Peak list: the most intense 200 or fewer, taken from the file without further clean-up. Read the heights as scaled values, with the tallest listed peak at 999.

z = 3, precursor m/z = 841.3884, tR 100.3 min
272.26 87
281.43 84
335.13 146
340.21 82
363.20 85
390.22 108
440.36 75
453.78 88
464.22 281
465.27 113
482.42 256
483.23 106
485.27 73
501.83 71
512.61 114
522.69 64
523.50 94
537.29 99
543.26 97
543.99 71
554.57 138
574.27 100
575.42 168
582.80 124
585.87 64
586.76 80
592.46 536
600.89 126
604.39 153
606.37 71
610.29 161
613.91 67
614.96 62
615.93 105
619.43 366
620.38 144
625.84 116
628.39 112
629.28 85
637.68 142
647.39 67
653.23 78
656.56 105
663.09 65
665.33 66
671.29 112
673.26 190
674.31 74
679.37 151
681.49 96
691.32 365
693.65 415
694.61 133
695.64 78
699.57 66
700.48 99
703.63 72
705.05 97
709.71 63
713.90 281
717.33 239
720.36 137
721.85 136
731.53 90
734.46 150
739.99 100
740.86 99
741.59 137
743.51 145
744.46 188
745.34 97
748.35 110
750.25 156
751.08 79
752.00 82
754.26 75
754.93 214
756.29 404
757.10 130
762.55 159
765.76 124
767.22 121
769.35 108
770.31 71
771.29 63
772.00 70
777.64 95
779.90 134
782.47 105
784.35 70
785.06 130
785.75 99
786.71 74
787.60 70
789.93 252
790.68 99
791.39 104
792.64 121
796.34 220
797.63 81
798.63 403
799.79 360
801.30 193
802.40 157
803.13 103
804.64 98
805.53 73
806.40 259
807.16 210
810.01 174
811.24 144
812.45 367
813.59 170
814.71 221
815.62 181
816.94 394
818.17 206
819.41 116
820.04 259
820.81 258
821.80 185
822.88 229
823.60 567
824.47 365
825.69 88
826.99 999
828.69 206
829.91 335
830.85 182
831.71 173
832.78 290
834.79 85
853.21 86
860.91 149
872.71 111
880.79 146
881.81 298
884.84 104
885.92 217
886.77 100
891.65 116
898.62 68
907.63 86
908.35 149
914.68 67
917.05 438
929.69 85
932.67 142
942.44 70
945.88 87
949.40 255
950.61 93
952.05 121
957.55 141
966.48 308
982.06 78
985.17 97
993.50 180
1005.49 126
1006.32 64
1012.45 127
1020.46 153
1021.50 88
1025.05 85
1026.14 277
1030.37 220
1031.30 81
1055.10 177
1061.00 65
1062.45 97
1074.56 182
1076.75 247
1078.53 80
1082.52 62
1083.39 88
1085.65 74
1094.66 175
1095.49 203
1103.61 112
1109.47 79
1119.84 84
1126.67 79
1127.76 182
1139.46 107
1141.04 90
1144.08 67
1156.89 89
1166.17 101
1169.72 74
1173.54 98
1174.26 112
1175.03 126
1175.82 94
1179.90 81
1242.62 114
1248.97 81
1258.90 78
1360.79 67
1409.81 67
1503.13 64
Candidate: [Carbamyl]-KMDADLSQLQTEVEEAVQEC[Carbamidomethyl]R
Certainty: 55%
Next best: K[Carbamyl]MDADLSQLQTEVEEAVQEC[Carbamidomethyl]R, 25%
The fragments leave the site open.
Species: Mus musculus
Observed mass: 2521.143 Da
Fragment ions (best match):
335.13: y2
464.22: y3
592.46: y4
691.32: y5
1020.46: y8
604.39: b5
717.33: b6
1173.54: b10
752.00: b13^2+
1094.66: b19^2+
390.22: a3
465.27: y3 13C
1021.50: y8 13C

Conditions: Origin (species): Mus musculus. Soleus muscle proteins, apparently split into soluble and insoluble fractions, tryptic digestion, LC-MS/MS data-dependent acquisition on LTQ Orbitrap Elite; Mascot search against UniProt, 1% FDR; label-free quantification in Progenesis. Sample details: strain: C57BL/6J; material: soleus muscle; treatment: hindlimb unloading. The protease used was trypsin. Recorded on LTQ Orbitrap Elite. The fragment scans are low resolution (about ±0.5 m/z).